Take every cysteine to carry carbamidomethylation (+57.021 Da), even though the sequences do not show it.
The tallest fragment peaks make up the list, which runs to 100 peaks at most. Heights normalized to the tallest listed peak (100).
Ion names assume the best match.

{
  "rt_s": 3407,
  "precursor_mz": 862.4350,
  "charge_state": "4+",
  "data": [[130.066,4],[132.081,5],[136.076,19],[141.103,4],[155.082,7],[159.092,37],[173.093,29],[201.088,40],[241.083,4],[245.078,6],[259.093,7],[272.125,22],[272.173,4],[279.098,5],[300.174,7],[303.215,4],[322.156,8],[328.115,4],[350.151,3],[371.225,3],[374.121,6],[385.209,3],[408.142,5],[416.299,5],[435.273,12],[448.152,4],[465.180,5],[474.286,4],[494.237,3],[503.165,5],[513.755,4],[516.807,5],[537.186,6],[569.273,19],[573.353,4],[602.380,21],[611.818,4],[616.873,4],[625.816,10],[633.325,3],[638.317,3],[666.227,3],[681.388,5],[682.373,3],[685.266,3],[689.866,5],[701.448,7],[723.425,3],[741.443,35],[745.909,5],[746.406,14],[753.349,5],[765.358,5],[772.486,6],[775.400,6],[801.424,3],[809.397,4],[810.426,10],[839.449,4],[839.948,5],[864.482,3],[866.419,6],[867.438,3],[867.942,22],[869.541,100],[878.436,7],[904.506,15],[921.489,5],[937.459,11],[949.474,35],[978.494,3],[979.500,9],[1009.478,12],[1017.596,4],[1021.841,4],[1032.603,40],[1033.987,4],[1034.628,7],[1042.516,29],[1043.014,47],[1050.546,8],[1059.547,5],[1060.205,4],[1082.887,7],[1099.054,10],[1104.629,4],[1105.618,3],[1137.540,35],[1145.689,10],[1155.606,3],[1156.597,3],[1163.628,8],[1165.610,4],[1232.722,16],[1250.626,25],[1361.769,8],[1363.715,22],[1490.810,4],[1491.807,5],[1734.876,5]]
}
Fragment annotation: nothing assigned
Peptide: no peptide assigned
Measured neutral mass: 3445.711 Da

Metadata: Sample origin: Homo sapiens. How were the ions fragmented? By HCD.